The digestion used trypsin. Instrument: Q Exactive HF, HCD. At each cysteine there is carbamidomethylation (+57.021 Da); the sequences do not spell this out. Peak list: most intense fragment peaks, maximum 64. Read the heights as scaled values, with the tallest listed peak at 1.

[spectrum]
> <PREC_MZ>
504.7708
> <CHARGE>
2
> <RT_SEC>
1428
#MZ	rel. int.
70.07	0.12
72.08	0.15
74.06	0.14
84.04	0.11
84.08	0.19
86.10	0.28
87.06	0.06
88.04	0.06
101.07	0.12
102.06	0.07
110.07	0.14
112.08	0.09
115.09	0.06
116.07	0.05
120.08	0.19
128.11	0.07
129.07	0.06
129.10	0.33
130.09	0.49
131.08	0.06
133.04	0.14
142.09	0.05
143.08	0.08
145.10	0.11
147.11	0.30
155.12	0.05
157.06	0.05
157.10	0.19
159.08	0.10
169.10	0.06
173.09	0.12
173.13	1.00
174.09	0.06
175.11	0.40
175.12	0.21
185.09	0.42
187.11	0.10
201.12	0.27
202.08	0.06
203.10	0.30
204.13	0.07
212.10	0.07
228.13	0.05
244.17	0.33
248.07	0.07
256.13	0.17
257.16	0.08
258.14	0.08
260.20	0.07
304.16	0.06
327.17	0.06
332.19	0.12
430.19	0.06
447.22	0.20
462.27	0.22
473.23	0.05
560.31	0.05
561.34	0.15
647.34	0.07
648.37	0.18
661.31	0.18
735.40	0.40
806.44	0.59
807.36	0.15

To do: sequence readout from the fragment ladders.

Charge 2+ and m/z 504.7708 put the neutral mass of the precursor at 1007.527 Da.

We read the y series from the C-terminus, starting from water plus a proton (19.018):
y1 175.12: +156.10 = R
y? 462.27: +287.15 = a mass that would fit M + R
y? 561.34: +99.07 = V
y? 648.37: +87.03 = S
y? 735.40: +87.03 = S
y? 806.44: +71.04 = A
From the end of the y ladder to the whole peptide (MH+): 202.09 = a mass that would fit A + M, or T + T

These steps get as far as {202.09}ASSV{287.15}R, leaving the gaps open.

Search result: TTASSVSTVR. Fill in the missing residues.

TT weighs 202.095, for the gap of 202.09.
STV weighs 287.148, for the gap of 287.15.
The peptide's calculated mass is 1007.525 Da.

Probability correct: 99%
Peak assignments:
72.08 immonium V
74.06 a1
175.12 y1
185.09 b2-18
203.10 b2
256.13 b3-18
257.16 y2-17
430.19 b5-18
462.27 y4
561.34 y5
648.37 y6
735.40 y7
806.44 y8